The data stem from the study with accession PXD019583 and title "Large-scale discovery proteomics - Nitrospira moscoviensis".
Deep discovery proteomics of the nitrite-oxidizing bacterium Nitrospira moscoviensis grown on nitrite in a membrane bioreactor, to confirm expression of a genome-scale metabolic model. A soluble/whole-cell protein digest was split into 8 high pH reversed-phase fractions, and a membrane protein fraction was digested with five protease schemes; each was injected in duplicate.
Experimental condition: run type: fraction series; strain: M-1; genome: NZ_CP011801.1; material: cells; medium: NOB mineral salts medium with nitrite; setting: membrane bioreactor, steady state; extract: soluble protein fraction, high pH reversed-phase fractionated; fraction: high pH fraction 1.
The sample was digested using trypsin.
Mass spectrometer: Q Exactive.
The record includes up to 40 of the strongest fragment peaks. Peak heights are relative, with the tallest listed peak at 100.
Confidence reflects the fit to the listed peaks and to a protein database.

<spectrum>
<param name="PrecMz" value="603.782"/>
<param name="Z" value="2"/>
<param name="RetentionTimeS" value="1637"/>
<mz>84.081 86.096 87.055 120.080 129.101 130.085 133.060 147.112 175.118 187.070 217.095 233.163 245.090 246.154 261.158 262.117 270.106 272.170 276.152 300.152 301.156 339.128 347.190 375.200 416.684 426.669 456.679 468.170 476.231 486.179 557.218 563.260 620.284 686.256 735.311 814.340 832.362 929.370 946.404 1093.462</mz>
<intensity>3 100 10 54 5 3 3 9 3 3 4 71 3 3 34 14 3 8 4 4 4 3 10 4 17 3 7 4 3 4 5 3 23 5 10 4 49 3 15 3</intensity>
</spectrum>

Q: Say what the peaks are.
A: imm(K-NH3) 84.081, imm(L/I) 86.096, imm(N) 87.055, imm(F) 120.080, y1-H2O 129.101, y1-NH3 130.085, y1 147.112, a2 233.163, b2 261.158, int. FN 262.117, int. PDG 270.106, y2 276.152, y3 347.190, b3 375.200, y8 2+ 416.684, y4 476.231, int. PDGSE 486.179, int. PDGSEA 557.218, y5 563.260, y6 620.284, y7 735.311, y8 832.362, y9-NH3 929.370, y9 946.404, y10 1093.462

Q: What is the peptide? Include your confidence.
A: IFNPDGSEAEK [99%]